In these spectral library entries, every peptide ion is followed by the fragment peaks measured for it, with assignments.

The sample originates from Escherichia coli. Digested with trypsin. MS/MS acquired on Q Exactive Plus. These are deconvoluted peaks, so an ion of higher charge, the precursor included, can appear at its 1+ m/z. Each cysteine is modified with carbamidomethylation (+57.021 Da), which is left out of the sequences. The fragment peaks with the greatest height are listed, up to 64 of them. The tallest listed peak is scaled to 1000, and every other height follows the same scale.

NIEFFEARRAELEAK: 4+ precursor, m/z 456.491
Mz 102.055 ab 178 id immonium E
Mz 115.050 ab 50
Mz 120.081 ab 468 id immonium F
Mz 129.102 ab 650 id y1-H2O
Mz 130.086 ab 192 id y1-NH3
Mz 136.076 ab 67
Mz 141.102 ab 198
Mz 143.117 ab 63
Mz 145.097 ab 71
Mz 147.112 ab 272 id y1
Mz 155.118 ab 187
Mz 159.113 ab 224
Mz 171.149 ab 59
Mz 175.119 ab 462
Mz 178.053 ab 57
Mz 183.113 ab 92
Mz 187.107 ab 86
Mz 189.087 ab 62
Mz 199.070 ab 60
Mz 199.180 ab 642
Mz 200.139 ab 534 id a2
Mz 201.105 ab 60
Mz 201.124 ab 58 id y2-NH3
Mz 217.081 ab 115
Mz 218.150 ab 280 id y2
Mz 227.175 ab 253
Mz 231.113 ab 92
Mz 255.144 ab 58
Mz 267.960 ab 71
Mz 269.955 ab 50
Mz 272.171 ab 178
Mz 298.211 ab 54
Mz 303.212 ab 64
Mz 307.186 ab 162
Mz 348.535 ab 71 id y9^3
Mz 377.196 ab 58
Mz 387.537 ab 53
Mz 417.243 ab 65
Mz 450.280 ab 50
Mz 489.595 ab 335 id y12^3
Mz 492.222 ab 161
Mz 514.294 ab 73
Mz 515.301 ab 165
Mz 526.604 ab 144
Mz 533.279 ab 75
Mz 563.373 ab 69
Mz 588.306 ab 57
Mz 605.301 ab 75
Mz 613.368 ab 645
Mz 634.302 ab 81
Mz 660.353 ab 71 id y6
Mz 676.343 ab 146
Mz 678.393 ab 192
Mz 680.836 ab 95
Mz 684.400 ab 250
Mz 685.407 ab 1000
Mz 906.483 ab 668
Mz 906.496 ab 61
Mz 1017.515 ab 341
Mz 1249.626 ab 257
Mz 1319.703 ab 161 id y11
Mz 1378.672 ab 529
Mz 1595.817 ab 274 id y13
Mz 1719.884 ab 266
Conf.: 0.99